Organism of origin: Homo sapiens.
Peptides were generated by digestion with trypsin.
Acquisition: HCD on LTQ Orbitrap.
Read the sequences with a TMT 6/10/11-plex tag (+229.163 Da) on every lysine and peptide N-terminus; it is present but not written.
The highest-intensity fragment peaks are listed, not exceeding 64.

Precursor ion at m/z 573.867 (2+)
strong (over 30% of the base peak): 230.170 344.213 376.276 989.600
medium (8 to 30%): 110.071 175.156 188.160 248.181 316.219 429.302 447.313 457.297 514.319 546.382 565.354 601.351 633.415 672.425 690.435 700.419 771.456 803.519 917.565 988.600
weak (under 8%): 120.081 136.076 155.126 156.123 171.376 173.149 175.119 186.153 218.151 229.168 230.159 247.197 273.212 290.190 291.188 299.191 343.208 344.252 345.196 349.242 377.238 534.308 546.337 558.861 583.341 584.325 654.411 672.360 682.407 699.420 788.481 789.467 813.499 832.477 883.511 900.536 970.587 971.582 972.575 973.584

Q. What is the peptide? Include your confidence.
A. NLGSVAK
Reliability: 99%
Alternatives: n/a

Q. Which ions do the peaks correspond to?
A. 230.17 [cleaved tag], 316.22 [a1+], 344.21 [b1+], 376.28 [y1+], 429.30 [a2+], 447.31 [y2+], 457.30 [b2+], 514.32 [b3+], 546.38 [y3+], 565.35 [p-NH3++], 583.34 [b4-H2O+], 584.33 [b4-NH3+], 601.35 [b4+], 633.42 [y4+], 672.43 [y5-H2O+], 682.41 [b5-H2O+], 690.44 [y5+], 700.42 [b5+], 771.46 [b6+], 803.52 [y6+]

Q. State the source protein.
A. Ras GTPase-activating-like protein IQGAP2 (IQGAP2, Q13576), residues 1137 to 1143.

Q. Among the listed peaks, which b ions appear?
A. b1, b2, b3, b4, b5 and b6.

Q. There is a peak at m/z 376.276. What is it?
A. m/z 376.276 is due to y1+, that is, the last residue (K), charge 1+.